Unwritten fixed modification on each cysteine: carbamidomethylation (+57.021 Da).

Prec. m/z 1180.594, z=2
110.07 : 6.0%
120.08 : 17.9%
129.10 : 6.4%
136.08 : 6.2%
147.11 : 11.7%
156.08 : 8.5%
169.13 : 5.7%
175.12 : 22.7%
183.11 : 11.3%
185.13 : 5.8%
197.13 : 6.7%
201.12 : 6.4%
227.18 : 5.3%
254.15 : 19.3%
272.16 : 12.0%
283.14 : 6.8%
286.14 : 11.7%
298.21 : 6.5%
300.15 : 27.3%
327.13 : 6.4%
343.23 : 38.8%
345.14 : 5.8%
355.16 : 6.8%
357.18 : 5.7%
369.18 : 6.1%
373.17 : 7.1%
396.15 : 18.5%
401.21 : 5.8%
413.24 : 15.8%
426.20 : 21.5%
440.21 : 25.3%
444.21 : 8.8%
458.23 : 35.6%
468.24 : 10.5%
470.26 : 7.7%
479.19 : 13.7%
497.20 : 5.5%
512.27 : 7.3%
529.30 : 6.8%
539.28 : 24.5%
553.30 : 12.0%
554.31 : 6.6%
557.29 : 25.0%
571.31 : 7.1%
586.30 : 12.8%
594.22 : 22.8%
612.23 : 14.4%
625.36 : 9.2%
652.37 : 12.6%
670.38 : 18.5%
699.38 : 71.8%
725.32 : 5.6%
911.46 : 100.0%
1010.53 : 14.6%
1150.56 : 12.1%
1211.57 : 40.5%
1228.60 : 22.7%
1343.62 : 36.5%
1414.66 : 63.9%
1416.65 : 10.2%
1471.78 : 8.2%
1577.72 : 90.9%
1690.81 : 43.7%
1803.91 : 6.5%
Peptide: LSAVDALLYADW(diox)VPDLQGPER
Confidence: high
Formula: C106H162N26O35 | Share of listed intensity explained: 71% | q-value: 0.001
Assigned peaks:
mz,ion
136.08,imm(Y)
169.13,int. VP-CO
175.12,y1
183.11,b2-H2O
185.13,int. AL
197.13,int. VP
201.12,b2
227.18,int. LL
254.15,b3-H2O
272.16,b3
283.14,int. QGP
286.14,int. AVD
298.21,int. ALL
300.15,int. DAL
357.18,int. DLQ
373.17,int. SAVD
401.21,y3
413.24,int. DALL
458.23,y4
468.24,b5-H2O
529.30,a6
539.28,b6-H2O
557.29,b6
586.30,y5
652.37,b7-H2O
670.38,b7
699.38,y6
911.46,y8
1010.53,y9
1211.57,y10-NH3
1228.60,y10
1343.62,y11
1414.66,y12
1577.72,y13
1690.81,y14
1803.91,y15

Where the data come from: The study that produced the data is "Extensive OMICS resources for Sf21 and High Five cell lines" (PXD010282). Organisms in this study: Spodoptera frugiperda and Trichoplusia ni. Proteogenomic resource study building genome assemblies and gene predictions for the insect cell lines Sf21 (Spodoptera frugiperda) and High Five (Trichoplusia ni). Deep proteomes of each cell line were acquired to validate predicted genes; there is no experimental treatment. The protease used was trypsin. The peak lists were processed by MaxQuant, which moves fragments of known charge to their 1+ m/z.